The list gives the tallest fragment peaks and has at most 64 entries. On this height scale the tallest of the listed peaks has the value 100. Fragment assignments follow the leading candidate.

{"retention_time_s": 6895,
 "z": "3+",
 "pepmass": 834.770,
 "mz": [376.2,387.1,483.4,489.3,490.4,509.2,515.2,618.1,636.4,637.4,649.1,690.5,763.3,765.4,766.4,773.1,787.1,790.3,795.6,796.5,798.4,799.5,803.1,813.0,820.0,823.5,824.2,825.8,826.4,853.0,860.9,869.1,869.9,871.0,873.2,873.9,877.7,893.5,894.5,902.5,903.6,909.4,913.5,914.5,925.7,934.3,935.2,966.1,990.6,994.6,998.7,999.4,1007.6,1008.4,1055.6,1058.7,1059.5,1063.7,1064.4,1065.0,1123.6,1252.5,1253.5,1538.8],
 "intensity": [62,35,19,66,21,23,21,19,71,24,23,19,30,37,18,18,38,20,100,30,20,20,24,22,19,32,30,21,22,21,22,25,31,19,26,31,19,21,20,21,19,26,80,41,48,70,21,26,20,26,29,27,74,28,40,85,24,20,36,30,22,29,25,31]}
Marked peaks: y1 +K[TMT6plex] at 376.2, y2 +L at 489.3, y3 +F at 636.4, y4 +E at 765.4, y5 +Q at 893.5, y9^2 at 690.5, y11^2 +PL at 795.6, y12^2 +R at 873.9, y13^2 +A at 909.4, b8 at 913.5, b10 +PL at 1123.6, b11 +E at 1252.5, b15^2 at 869.9, b16^2 +E at 934.3, b18^2 +FL at 1064.4, b15-17^2 or b15-18^2 at 860.9, y6 or b17^2 at 1007.6, y2 13C at 490.4, y3 13C at 637.4, y4 13C at 766.4, b8 13C at 914.5, b11 13C at 1253.5
Proposed peptide: SLDQEIARPLENENQEFLK[TMT6plex]
Match confidence: 99%
Theoretical neutral mass: 2501.2965 Da; Matched intensity: 45%; Source protein: Nestin (NES, P48681); Organism: Homo sapiens; Measured neutral mass: 2501.288 Da; Order taken from the database: S1-I6, P9-L10, N12-N14

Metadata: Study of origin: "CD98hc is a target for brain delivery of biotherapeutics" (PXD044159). The sample was taken from Homo sapiens. Protease used: trypsin. Instrument: Orbitrap Fusion (fragmentation by CID). MS2 resolution: low (0.5 m/z tolerance).